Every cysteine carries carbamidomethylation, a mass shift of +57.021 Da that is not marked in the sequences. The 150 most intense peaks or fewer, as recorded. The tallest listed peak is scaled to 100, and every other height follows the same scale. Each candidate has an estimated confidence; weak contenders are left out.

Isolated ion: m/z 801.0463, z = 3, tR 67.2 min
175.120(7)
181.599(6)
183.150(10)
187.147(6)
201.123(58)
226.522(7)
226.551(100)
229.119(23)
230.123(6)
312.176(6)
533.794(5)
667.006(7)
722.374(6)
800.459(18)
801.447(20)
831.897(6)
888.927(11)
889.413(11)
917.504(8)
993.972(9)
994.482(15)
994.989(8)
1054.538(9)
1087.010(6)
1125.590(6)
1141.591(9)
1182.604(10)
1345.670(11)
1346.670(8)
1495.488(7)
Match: DIADPIDANMYGAHSIYLEHR
Confidence: very likely
Modified residues: none | Precursor error: +0.1 ppm | Share of listed intensity explained: 48% | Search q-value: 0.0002 | From protein: Uncharacterized protein (FOMPIDRAFT_1034256, S8FWT1)
Fragment assignments:
y1 175.120
a2 201.123
b2 229.119
b2 isotope 230.123
y2 312.176
y15^2 888.927
y7 917.504
y17^2 993.972
y17^2 isotope 994.482
y17^2 2nd isotope 994.989
y8 1054.538
y19^2 1087.010
y9 1125.590
y10 1182.604
y11 1345.670
y11 isotope 1346.670

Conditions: This one is from Fomitopsis pinicola. Proteolytic enzyme: trypsin. Measured on Orbitrap Exploris 480.